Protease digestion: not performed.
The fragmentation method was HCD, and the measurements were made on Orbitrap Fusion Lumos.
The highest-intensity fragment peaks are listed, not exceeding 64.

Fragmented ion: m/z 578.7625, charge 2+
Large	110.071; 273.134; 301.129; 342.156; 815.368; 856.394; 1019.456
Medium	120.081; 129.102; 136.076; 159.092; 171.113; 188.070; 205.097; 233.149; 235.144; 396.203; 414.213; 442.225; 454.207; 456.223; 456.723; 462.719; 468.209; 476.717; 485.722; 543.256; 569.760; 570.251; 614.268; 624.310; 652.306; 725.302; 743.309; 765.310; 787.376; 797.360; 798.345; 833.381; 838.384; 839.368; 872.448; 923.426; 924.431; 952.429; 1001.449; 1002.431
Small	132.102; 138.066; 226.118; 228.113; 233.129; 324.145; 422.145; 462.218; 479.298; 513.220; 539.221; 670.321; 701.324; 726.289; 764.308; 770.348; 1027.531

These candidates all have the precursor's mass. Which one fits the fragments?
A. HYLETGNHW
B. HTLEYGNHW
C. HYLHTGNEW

A fits best. b and y ions matched in the spectrum: 14 for A, 8 for B and 8 for C.

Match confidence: almost certain
Matched peaks: 205.097 y1 | 342.156 y2 | 513.220 y4 | 614.268 y5 | 743.309 y6 | 856.394 y7 | 1019.456 y8 | 301.129 b2 | 414.213 b3 | 543.256 b4 | 701.324 b6 | 815.368 b7 | 952.429 b8 | 476.717 b8++ | 324.145 y2-H2O | 725.302 y6-H2O | 726.289 y6-NH3 | 838.384 y7-H2O | 839.368 y7-NH3 | 1001.449 y8-H2O | 1002.431 y8-NH3 | 396.203 b3-H2O | 797.360 b7-H2O | 798.345 b7-NH3 | 273.134 a2 | 787.376 a7 | 924.431 a8 | 569.760 precursor-H2O++ | 570.251 precursor-NH3++ | 110.071 imm H | 136.076 imm Y | 159.092 imm W